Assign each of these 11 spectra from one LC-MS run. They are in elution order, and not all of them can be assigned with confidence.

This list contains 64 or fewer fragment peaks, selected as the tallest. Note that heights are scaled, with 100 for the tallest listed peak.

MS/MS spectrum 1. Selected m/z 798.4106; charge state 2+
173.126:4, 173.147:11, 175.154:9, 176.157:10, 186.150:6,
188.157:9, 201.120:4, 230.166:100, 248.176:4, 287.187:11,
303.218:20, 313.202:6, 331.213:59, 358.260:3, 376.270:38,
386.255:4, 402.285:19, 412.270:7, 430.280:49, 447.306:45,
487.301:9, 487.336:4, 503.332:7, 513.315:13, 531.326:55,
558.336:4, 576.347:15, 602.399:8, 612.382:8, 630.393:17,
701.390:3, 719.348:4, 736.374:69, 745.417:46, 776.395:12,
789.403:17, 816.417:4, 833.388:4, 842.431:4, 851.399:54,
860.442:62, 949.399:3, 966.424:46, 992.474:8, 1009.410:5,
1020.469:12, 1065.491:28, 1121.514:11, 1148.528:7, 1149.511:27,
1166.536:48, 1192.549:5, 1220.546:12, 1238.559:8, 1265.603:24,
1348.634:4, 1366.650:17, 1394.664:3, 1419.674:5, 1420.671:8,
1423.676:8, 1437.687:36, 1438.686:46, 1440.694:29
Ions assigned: 376.270 -> y1, 447.306 -> y2, 576.347 -> y3, 736.374 -> y4, 851.399 -> y5, 966.424 -> y6, 1065.491 -> y7, 1166.536 -> y8, 1265.603 -> y9, 331.213 -> b1, 430.280 -> b2, 531.326 -> b3, 630.393 -> b4, 745.417 -> b5, 860.442 -> b6, 1020.469 -> b7, 1149.511 -> b8, 1220.546 -> b9, 358.260 -> y1-H2O, 558.336 -> y3-H2O, 719.348 -> y4-NH3, 833.388 -> y5-H2O, 949.399 -> y6-NH3, 1148.528 -> y8-H2O, 412.270 -> b2-H2O, 513.315 -> b3-H2O, 612.382 -> b4-H2O, 842.431 -> b6-H2O, 303.218 -> a1, 402.285 -> a2, 503.332 -> a3, 602.399 -> a4, 992.474 -> a7, 1121.514 -> a8, 1192.549 -> a9, 789.403 -> precursor-H2O 2+, 173.126 -> VT-CO internal, 201.120 -> VT internal, 230.166 -> tag ion
Peptide call: (tmt)-TVTVN(deam)DC(cam)EAK(tmt)
Reliability: very high
Precursor mass error: -13.3 ppm | Protein match: Sodium- and chloride-dependent GABA transporter 3 (Slc6a11, P31650) | Position in protein: 601-610 | Measured neutral mass: 1594.807 Da

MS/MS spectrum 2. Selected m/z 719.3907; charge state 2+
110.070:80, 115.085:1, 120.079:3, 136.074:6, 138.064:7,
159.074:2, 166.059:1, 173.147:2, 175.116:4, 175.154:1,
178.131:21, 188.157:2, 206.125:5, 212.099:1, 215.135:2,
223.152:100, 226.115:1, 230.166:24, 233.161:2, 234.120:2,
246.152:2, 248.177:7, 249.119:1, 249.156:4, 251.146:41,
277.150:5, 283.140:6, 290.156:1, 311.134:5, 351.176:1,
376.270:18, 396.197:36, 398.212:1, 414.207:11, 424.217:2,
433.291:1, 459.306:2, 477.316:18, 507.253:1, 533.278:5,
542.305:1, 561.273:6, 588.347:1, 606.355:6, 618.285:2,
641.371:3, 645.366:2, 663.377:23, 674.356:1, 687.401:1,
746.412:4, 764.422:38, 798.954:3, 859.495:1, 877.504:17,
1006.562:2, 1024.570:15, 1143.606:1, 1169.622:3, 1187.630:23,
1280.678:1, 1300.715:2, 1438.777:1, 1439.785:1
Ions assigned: 376.270 -> y1, 477.316 -> y2, 606.355 -> y3, 663.377 -> y4, 764.422 -> y5, 877.504 -> y6, 1024.570 -> y7, 1187.630 -> y8, 1300.715 -> y9, 251.146 -> b2, 414.207 -> b3, 561.273 -> b4, 674.356 -> b5, 459.306 -> y2-H2O, 588.347 -> y3-H2O, 645.366 -> y4-H2O, 746.412 -> y5-H2O, 859.495 -> y6-H2O, 1006.562 -> y7-H2O, 1169.622 -> y8-H2O, 396.197 -> b3-H2O, 223.152 -> a2, 533.278 -> a4, 159.074 -> TG internal, 215.135 -> IT internal, 249.156 -> IY-CO internal, 277.150 -> IY internal, 283.140 -> YF-CO internal, 311.134 -> YF internal, 424.217 -> IYF internal, 110.070 -> immonium H, 120.079 -> immonium F, 136.074 -> immonium Y, 230.166 -> tag ion
Peptide call: HIYFITGETK(tmt)
Reliability: very high
Precursor mass error: -13.8 ppm | Protein match: Heat shock protein HSP 90-alpha (Hsp90aa1, P07901) | Position in protein: 491-500 | Measured neutral mass: 1436.767 Da

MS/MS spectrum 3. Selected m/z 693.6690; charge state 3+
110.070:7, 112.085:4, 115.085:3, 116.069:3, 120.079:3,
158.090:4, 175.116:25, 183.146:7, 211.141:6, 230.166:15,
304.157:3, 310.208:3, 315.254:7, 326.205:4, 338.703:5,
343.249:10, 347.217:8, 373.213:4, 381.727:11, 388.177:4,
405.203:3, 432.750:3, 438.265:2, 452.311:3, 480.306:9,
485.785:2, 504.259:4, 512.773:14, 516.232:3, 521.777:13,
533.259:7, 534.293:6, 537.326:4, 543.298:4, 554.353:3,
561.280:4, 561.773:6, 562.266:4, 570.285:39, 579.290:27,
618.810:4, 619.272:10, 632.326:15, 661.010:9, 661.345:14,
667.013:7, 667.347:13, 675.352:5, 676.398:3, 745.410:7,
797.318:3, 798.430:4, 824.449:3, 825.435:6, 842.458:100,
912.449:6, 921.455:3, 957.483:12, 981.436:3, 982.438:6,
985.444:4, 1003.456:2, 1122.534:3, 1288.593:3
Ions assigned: 175.116 -> y1, 304.157 -> y2, 405.203 -> y3, 533.259 -> y4, 632.326 -> y5, 745.410 -> y6, 842.458 -> y7, 957.483 -> y8, 343.249 -> b1, 480.306 -> b2, 537.326 -> b3, 347.217 -> b4 2+, 619.272 -> b8 2+, 158.090 -> y1-NH3, 388.177 -> y3-NH3, 516.232 -> y4-NH3, 824.449 -> y7-H2O, 825.435 -> y7-NH3, 1288.593 -> y11-H3PO4, 676.398 -> b4-NH3, 338.703 -> b4-NH3 2+, 381.727 -> b5-H3PO4 2+, 512.773 -> b7-H3PO4 2+, 570.285 -> b8-H3PO4 2+, 618.810 -> b9-H3PO4 2+, 675.352 -> b10-H3PO4 2+, 315.254 -> a1, 452.311 -> a2, 661.010 -> precursor-H3PO4 3+, 183.146 -> PI-CO internal, 211.141 -> PI internal, 310.208 -> PIV internal, 438.265 -> PIVQ internal, 110.070 -> immonium H, 112.085 -> immonium R-NH3, 120.079 -> immonium F, 230.166 -> tag ion, 661.345 -> precursor-H3PO4 3+ iso1
Peptide call: (tmt)-LHGRS(ph)FDDPIVQTER
Reliability: very high
Precursor mass error: -14.3 ppm | Protein match: Heat shock 70 kDa protein 4L (Hspa4l, P48722) | Position in protein: 70-84 | Measured neutral mass: 2077.985 Da

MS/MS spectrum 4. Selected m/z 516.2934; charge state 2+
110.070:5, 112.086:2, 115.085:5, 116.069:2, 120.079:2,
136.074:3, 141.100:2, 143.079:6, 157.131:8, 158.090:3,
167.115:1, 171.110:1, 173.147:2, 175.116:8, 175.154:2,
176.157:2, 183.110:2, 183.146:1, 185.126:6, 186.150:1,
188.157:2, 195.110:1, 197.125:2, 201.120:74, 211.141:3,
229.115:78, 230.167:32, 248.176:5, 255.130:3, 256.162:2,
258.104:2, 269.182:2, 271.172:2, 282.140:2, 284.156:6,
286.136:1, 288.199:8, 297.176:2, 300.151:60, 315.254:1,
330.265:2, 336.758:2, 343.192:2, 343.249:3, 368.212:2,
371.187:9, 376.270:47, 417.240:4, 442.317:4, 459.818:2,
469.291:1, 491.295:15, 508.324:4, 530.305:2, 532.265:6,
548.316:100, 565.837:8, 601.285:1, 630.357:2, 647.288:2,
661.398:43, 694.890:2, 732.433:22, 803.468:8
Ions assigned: 376.270 -> y1, 491.295 -> y2, 548.316 -> y3, 661.398 -> y4, 732.433 -> y5, 803.468 -> y6, 229.115 -> b2, 300.151 -> b3, 371.187 -> b4, 530.305 -> y3-H2O, 282.140 -> b3-H2O, 201.120 -> a2, 343.192 -> a4, 115.085 -> AA-CO internal, 143.079 -> AA internal, 157.131 -> LA-CO internal, 171.110 -> LG internal, 185.126 -> LA internal, 256.162 -> LAA internal, 286.136 -> LGD internal, 230.167 -> tag ion
Peptide call: DLAALGDK(tmt)
Reliability: very high
Precursor mass error: -13.5 ppm | Protein match: Spectrin alpha chain, non-erythrocytic 1 (Sptan1, P16546) | Position in protein: 1281-1288 | Measured neutral mass: 1030.572 Da

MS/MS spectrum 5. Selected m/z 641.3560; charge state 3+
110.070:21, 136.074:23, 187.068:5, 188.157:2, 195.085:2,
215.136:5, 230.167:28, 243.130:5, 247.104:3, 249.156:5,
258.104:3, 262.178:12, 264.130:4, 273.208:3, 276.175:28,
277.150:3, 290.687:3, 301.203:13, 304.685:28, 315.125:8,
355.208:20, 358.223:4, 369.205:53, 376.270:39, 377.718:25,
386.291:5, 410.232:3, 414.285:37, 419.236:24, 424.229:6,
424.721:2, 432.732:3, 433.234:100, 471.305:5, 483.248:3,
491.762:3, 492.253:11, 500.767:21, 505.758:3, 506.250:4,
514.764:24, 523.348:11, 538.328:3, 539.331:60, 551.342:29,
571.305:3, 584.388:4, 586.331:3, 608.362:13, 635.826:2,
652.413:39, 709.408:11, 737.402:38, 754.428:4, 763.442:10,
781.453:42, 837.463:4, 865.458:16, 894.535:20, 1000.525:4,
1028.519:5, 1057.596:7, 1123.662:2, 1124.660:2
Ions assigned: 376.270 -> y1, 539.331 -> y2, 652.413 -> y3, 781.453 -> y4, 894.535 -> y5, 1057.596 -> y6, 301.203 -> b1, 414.285 -> b2, 551.342 -> b3, 276.175 -> b3 2+, 608.362 -> b4, 304.685 -> b4 2+, 737.402 -> b5, 369.205 -> b5 2+, 865.458 -> b6, 433.234 -> b6 2+, 1028.519 -> b7, 514.764 -> b7 2+, 571.305 -> b8 2+, 635.826 -> b9 2+, 763.442 -> y4-H2O, 424.229 -> b6-H2O 2+, 424.721 -> b6-NH3 2+, 505.758 -> b7-H2O 2+, 506.250 -> b7-NH3 2+, 273.208 -> a1, 386.291 -> a2, 523.348 -> a3, 709.408 -> a5, 837.463 -> a6, 1000.525 -> a7, 187.068 -> GE internal, 195.085 -> HG internal, 215.136 -> LE-CO internal, 243.130 -> LE internal, 249.156 -> YL-CO internal, 258.104 -> EQ internal, 277.150 -> YL internal, 315.125 -> GEQ internal, 110.070 -> immonium H, 136.074 -> immonium Y, 230.167 -> tag ion
Peptide call: (tmt)-ALHGEQYLELYK(tmt)
Reliability: very high
Precursor mass error: -13.2 ppm | Protein match: Peroxisomal multifunctional enzyme type 2 (Hsd17b4, P51660) | Position in protein: 403-414 | Measured neutral mass: 1921.046 Da

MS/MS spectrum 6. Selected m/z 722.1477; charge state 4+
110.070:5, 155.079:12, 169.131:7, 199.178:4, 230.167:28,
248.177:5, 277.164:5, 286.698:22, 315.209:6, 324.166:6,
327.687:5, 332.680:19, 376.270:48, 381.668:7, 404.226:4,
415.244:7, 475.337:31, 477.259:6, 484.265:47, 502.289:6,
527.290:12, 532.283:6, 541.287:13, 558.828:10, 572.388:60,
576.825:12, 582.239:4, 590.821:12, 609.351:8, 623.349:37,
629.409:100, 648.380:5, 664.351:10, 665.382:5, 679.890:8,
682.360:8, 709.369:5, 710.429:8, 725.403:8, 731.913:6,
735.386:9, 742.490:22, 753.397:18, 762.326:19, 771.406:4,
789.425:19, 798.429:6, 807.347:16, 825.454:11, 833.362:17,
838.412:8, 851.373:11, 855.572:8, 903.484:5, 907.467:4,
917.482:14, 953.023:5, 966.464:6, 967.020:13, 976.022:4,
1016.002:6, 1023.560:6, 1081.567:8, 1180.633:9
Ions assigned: 376.270 -> y1, 475.337 -> y2, 572.388 -> y3, 286.698 -> y3 2+, 629.409 -> y4, 315.209 -> y4 2+, 742.490 -> y5, 855.572 -> y6, 415.244 -> b2, 582.239 -> b3, 851.373 -> b6, 838.412 -> b12 2+, 966.464 -> b15 2+, 1016.002 -> b16 2+, 484.265 -> b3-H3PO4, 682.360 -> b5-H3PO4, 762.326 -> b5-H2O, 753.397 -> b6-H3PO4, 833.362 -> b6-H2O, 907.467 -> b8-H3PO4, 731.913 -> b11-H3PO4 2+, 789.425 -> b12-H3PO4 2+, 917.482 -> b15-H3PO4 2+, 967.020 -> b16-H3PO4 2+, 1023.560 -> b17-H3PO4 2+, 155.079 -> PG internal, 710.429 -> PGPTK(tmt) internal, 825.454 -> PGPTK(tmt)D internal, 230.167 -> tag ion
Peptide call: (tmt)-GQS(ph)PTAPGPTK(tmt)DQGAVLLGPVK(tmt)
Reliability: very high
Precursor mass error: -14.4 ppm | Protein match: Microtubule-associated protein 6 (Map6, Q7TSJ2) | Position in protein: 630-651 | Measured neutral mass: 2884.562 Da

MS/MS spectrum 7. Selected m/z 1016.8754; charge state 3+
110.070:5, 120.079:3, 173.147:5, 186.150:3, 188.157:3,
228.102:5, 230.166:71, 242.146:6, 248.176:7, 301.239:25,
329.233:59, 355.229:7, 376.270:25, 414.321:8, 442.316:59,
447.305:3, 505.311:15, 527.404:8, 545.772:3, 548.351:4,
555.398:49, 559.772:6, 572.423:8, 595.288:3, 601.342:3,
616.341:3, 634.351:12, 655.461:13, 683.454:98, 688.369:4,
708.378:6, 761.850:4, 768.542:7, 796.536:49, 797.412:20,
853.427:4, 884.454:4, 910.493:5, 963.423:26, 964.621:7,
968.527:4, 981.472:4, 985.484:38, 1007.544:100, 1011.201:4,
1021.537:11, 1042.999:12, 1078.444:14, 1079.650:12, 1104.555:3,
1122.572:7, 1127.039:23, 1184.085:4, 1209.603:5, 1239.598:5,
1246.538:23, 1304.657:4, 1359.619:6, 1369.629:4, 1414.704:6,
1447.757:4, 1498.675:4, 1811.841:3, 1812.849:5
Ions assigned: 376.270 -> y1, 505.311 -> y2, 634.351 -> y3, 797.412 -> y4, 910.493 -> y5, 1007.544 -> y6, 1122.572 -> y7, 1209.603 -> y8, 1369.629 -> y9, 1498.675 -> y10, 985.484 -> y13 2+, 1042.999 -> y14 2+, 1127.039 -> y16 2+, 329.233 -> b1, 442.316 -> b2, 555.398 -> b3, 683.454 -> b4, 796.536 -> b5, 964.621 -> b7, 1079.650 -> b8, 1021.537 -> b15 2+, 616.341 -> y3-H2O, 1104.555 -> y7-H2O, 301.239 -> a1, 414.321 -> a2, 527.404 -> a3, 655.461 -> a4, 768.542 -> a5, 1011.201 -> precursor-NH3 3+, 242.146 -> IQ internal, 355.229 -> IIQ internal, 601.342 -> GGK(tmt)E internal, 230.166 -> tag ion
Peptide call: (tmt)-VIIQLPAN(deam)GGK(tmt)EC(cam)SDPLYEEK(tmt)
Reliability: very high
Precursor mass error: -13.6 ppm | Protein match: Thrombospondin type-1 domain-containing protein 7A (Thsd7a, Q69ZU6) | Position in protein: 791-811 | Measured neutral mass: 3047.604 Da

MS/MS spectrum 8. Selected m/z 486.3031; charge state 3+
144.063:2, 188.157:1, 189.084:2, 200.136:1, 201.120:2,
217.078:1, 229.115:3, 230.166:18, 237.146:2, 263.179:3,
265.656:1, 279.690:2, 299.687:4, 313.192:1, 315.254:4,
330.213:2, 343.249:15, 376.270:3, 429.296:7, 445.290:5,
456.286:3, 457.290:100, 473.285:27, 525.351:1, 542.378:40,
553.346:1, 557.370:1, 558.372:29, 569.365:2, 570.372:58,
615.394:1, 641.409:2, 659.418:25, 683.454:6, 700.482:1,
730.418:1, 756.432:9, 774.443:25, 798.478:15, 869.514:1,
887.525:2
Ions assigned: 376.270 -> y1, 445.290 -> y2, 558.372 -> y3, 279.690 -> y3 2+, 659.418 -> y4, 330.213 -> y4 2+, 774.443 -> y5, 887.525 -> y6, 343.249 -> b1, 457.290 -> b2, 570.372 -> b3, 683.454 -> b4, 798.478 -> b5, 641.409 -> y4-H2O, 756.432 -> y5-H2O, 869.514 -> y6-H2O, 553.346 -> b3-NH3, 315.254 -> a1, 429.296 -> a2, 542.378 -> a3, 189.084 -> DT-CO internal, 201.120 -> LD-CO internal, 217.078 -> DT internal, 229.115 -> LD internal, 230.166 -> tag ion
Peptide call: (tmt)-LNILDTLS(-h2o)K(tmt)
Reliability: high
Precursor mass error: -13.2 ppm | Protein match: 26S proteasome non-ATPase regulatory subunit 2 (Psmd2, Q8VDM4) | Position in protein: 704-712 | Measured neutral mass: 1455.887 Da

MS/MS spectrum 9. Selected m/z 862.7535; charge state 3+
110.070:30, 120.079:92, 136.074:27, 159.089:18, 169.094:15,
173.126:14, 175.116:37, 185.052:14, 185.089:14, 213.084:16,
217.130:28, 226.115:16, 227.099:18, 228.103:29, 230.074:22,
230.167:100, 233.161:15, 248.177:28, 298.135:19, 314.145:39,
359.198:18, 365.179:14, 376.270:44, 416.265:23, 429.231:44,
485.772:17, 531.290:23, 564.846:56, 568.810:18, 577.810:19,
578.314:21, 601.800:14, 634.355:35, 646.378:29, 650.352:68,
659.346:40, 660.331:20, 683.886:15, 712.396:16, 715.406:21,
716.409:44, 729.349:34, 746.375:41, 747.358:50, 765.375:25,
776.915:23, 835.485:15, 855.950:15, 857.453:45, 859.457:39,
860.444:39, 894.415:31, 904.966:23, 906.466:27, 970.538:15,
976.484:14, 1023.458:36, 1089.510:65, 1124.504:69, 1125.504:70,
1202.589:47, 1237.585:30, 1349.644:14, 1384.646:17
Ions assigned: 175.116 -> y1, 650.352 -> y5, 765.375 -> y6, 894.415 -> y7, 1023.458 -> y8, 1124.504 -> y9, 1237.585 -> y10, 1384.646 -> y11, 416.265 -> b2, 531.290 -> b3, 660.331 -> b4, 747.358 -> b5, 860.444 -> b6, 1089.510 -> b8, 1202.589 -> b9, 729.349 -> b5-H2O, 120.079 -> immonium F, 136.074 -> immonium Y, 230.167 -> tag ion, 1125.504 -> y9 iso1
Peptide call: (tmt)-SVN(deam)ESLNN(deam)LFITEEDYQALR
Reliability: moderate
Other candidates: (tmt)-SVN(deam)ESLN(deam)NLFITEEDYQALR - very low
These differ only in where the modification sits.
Measured neutral mass: 2585.239 Da

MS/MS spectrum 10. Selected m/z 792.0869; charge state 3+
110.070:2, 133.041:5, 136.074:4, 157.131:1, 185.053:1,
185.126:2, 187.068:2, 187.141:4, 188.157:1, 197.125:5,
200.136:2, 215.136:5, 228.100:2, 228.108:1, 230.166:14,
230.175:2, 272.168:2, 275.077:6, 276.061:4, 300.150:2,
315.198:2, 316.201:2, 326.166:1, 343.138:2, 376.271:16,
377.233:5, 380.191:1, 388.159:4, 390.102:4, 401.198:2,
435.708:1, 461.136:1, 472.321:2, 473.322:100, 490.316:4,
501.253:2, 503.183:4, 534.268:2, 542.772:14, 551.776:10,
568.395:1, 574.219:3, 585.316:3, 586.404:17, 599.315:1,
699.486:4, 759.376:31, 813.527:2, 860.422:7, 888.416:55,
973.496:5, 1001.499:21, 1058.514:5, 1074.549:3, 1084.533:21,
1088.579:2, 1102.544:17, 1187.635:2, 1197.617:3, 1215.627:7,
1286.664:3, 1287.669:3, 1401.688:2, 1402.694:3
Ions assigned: 376.271 -> y1, 473.322 -> y2, 586.404 -> y3, 699.486 -> y4, 813.527 -> y5, 1088.579 -> y7, 377.233 -> b1, 490.316 -> b2, 759.376 -> b5, 888.416 -> b6, 1001.499 -> b7, 1102.544 -> b8, 1215.627 -> b9, 1286.664 -> b10, 1401.688 -> b11, 568.395 -> y3-H2O, 1084.533 -> b8-H2O, 1197.617 -> b9-H2O, 860.422 -> a6, 1074.549 -> a8, 1187.635 -> a9, 157.131 -> LA-CO internal, 185.126 -> LA internal, 187.068 -> AD internal, 187.141 -> LT-CO internal, 197.125 -> LT-H2O internal, 215.136 -> LT internal, 275.077 -> C(cam)N internal, 276.061 -> DC(cam) internal, 300.150 -> LAD internal, 388.159 -> C(cam)NL internal, 390.102 -> DC(cam)N internal, 401.198 -> TLAD internal, 461.136 -> ADC(cam)N internal, 503.183 -> DC(cam)NL internal, 133.041 -> immonium C(cam), 230.166 -> tag ion, 1287.669 -> b10 iso1, 1402.694 -> b11 iso1
Peptide call: (tmt)-FLDGN(-nh3)ELTLADC(cam)NLLPK(tmt)
Reliability: moderate
Measured neutral mass: 2373.239 Da

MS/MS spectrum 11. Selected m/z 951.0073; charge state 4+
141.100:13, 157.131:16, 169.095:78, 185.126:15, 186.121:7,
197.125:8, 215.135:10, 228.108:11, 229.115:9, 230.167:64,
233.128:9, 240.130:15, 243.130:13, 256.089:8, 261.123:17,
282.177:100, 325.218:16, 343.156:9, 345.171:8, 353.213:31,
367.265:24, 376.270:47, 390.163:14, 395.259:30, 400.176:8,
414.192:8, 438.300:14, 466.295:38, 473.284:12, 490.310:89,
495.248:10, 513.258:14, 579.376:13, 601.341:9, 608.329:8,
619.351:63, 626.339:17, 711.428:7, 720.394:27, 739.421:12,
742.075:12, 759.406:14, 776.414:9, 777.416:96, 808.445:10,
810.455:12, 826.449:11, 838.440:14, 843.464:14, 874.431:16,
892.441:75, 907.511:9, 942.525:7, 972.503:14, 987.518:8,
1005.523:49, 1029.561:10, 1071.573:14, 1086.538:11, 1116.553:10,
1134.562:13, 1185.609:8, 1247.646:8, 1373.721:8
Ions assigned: 376.270 -> y1, 490.310 -> y2, 619.351 -> y3, 720.394 -> y4, 777.416 -> y5, 892.441 -> y6, 1005.523 -> y7, 1134.562 -> y8, 1247.646 -> y9, 185.126 -> b2, 282.177 -> b3, 353.213 -> b4, 466.295 -> b5, 579.376 -> b6, 810.455 -> b9, 473.284 -> y2-NH3, 601.341 -> y3-H2O, 759.406 -> y5-H2O, 874.431 -> y6-H2O, 987.518 -> y7-H2O, 1116.553 -> y8-H2O, 157.131 -> a2, 325.218 -> a4, 438.300 -> a5, 141.100 -> AP-CO internal, 169.095 -> AP internal, 215.135 -> LE-CO internal, 229.115 -> VE internal, 233.128 -> LM(ox)-CO internal, 240.130 -> APA internal, 243.130 -> LE internal, 261.123 -> LM(ox) internal, 343.156 -> LDN internal, 345.171 -> ISSG internal, 390.163 -> M(ox)LE internal, 395.259 -> PALI internal, 230.167 -> tag ion
Peptide call: IAPALISSGISVVEQEK(tmt)LDNLM(ox)LELDGTENK(tmt)
Reliability: high
Precursor mass error: -14.0 ppm | Protein match: Gamma-enolase (Eno2, P17183) | Position in protein: 73-103 | Measured neutral mass: 3800.000 Da

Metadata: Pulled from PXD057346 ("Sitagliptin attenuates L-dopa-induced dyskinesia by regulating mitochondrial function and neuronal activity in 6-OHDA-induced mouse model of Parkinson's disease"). Sample origin: Mus musculus. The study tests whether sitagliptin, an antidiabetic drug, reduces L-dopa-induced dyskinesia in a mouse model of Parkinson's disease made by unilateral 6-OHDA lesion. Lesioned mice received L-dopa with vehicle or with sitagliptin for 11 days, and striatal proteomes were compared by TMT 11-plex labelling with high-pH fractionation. The sample: run type: fraction series; material: striatum; mixed conditions: vehicle + L-dopa and sitagliptin + L-dopa; fraction: fraction 01. Protease for the digest: trypsin. Note that the data were acquired on Orbitrap Exploris 240 with HCD fragmentation.